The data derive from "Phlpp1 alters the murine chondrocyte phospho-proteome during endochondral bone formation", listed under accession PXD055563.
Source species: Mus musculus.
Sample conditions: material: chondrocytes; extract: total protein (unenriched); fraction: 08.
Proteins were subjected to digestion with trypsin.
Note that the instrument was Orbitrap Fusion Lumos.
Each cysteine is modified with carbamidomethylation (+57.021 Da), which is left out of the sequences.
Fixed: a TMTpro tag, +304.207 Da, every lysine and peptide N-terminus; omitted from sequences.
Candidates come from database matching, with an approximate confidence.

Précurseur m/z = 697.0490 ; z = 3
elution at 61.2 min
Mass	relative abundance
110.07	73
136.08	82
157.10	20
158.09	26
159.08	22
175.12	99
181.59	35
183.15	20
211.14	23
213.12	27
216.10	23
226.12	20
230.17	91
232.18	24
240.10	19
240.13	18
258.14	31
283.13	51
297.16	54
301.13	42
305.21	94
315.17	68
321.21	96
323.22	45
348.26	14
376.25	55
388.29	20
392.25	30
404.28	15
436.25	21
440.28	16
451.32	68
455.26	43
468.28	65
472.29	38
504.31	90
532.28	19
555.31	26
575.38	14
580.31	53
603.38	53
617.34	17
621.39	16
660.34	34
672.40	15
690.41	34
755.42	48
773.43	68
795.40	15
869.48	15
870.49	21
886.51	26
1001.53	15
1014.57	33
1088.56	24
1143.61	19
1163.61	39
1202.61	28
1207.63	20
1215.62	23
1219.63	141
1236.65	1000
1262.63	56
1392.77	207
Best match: AQVSQQEQILQNTAAR, confident, 99%
Modified residues: only the fixed ones | Calculated monoisotopic mass: 2088.1248 Da | Mass error: +0.2 ppm | Bonds covered: 11 of 15 | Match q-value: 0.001 | From protein: Myomegalin (Pde4dip, Q80YT7) | Species: Mus musculus | Measured neutral mass: 2088.125 Da | Residues whose order the peaks leave open: N12-A15
Fragment assignments: y1 = 175.12, tag ion = 305.21, b2 = 504.31, y7 = 773.43, b1 = 376.25, b3 = 603.38, y7-H2O = 755.42, b4 = 690.41, y6 = 660.34, y9 = 1014.57, y8 = 886.51, y1-NH3 = 158.09, y5 = 532.28, y10 = 1143.61, b4-H2O = 672.40, y8-NH3 = 869.48, a1 = 348.26, a3 = 575.38